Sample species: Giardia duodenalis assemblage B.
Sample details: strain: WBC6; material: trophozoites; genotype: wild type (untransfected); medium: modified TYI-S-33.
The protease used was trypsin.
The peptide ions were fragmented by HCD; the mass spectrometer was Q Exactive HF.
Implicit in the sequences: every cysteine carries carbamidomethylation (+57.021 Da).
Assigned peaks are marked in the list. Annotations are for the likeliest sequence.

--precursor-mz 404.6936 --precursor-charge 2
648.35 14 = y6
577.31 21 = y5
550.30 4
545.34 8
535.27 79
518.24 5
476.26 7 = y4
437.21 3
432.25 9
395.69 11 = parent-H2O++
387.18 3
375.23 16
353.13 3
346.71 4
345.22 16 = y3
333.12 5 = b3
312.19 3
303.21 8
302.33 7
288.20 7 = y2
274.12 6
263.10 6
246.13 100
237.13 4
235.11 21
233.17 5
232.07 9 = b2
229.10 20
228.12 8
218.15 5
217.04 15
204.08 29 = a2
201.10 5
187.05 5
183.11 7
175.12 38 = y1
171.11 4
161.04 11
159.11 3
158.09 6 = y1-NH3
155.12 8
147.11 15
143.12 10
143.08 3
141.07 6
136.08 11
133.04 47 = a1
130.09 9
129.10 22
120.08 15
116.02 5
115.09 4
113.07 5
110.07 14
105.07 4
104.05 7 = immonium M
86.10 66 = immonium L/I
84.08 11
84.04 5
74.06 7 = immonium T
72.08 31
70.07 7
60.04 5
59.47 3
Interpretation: CATMGIR
Certainty: firm
Mods: only the fixed ones
Intensity explained: 34%
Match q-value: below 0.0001
Measured neutral mass: 807.373 Da
Order taken from the database: none